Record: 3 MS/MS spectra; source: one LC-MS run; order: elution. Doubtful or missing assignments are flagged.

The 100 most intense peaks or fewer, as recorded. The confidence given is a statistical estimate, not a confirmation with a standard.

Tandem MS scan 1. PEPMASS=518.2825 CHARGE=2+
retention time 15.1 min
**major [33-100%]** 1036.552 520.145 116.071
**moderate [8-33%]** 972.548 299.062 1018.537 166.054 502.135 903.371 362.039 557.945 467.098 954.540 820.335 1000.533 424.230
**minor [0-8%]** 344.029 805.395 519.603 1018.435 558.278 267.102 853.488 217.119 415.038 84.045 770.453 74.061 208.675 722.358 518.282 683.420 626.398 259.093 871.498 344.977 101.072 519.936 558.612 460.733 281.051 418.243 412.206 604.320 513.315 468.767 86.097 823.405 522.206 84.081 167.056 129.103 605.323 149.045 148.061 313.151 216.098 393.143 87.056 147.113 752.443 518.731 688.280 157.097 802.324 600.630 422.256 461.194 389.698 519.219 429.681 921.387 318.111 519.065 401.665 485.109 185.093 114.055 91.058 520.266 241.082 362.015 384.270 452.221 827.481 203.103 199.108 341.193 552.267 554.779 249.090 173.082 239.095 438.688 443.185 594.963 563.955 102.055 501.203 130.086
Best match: not identified
Part of the spectrum fits: RVKEIGSTM[Oxidation] (2+), giving y1 166.054, y2 267.102, b3 384.270, b4 513.315, b5 626.398, b6 683.420, b7 770.453, b8 871.498

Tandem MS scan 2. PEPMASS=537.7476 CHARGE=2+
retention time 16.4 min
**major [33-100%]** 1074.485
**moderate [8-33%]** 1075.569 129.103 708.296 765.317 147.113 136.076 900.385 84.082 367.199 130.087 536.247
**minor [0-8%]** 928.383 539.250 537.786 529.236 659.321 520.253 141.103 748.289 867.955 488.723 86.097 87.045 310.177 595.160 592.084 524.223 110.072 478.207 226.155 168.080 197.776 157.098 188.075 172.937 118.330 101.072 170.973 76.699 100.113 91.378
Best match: RTYDGDGYK
Estimated probability: 80%
Close rivals: something unlisted (20%)
Identified fragments: [(1074.485, "precursor"), (129.103, "y1-H2O"), (708.296, "b6"), (765.317, "b7"), (147.113, "y1"), (136.076, "imm(Y)"), (900.385, "a8"), (84.082, "imm(K-NH3)"), (367.199, "y3"), (130.087, "y1-NH3"), (928.383, "b8"), (529.236, "precursor-NH3²⁺"), (748.289, "b7-NH3"), (310.177, "y2")]

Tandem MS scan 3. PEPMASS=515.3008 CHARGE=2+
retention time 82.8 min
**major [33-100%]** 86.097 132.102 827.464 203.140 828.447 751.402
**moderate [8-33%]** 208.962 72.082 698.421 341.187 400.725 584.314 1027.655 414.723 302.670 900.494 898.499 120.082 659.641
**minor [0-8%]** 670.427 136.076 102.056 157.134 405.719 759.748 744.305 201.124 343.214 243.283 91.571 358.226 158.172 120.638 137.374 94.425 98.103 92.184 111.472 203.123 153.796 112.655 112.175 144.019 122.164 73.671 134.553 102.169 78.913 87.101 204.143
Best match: TVRELVEAL
Estimated probability: 65%
Close rivals: something unlisted (35%)
Identified fragments: [(86.097, "imm(L/I)"), (132.102, "y1"), (827.464, "b7"), (203.140, "y2"), (72.082, "imm(V)"), (698.421, "b6"), (898.499, "b8"), (670.427, "a6"), (102.056, "imm(E)"), (405.719, "b7-NH3²⁺"), (201.124, "b2"), (87.101, "imm(L/I) M+1"), (204.143, "y2 M+1")]

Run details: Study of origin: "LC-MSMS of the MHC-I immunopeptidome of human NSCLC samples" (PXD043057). Origin (species): Homo sapiens. Proteogenomic study of the MHC class I immunopeptidome of primary non-small cell lung cancer tumors, using sample-specific RNA-seq databases to identify MHC I-associated peptides and classify them as mutated or unmutated tumor antigens. All runs are tumor samples from individual patients, some injected twice, with no treatment or control groups. Sample details: material: lung tumor tissue; clinical group: non-small cell lung carcinoma; extract: MHC class I immunoprecipitation (W6/32), eluted peptides. The spectra come from peptides that were not subjected to protease digestion. The data come from orbitrap.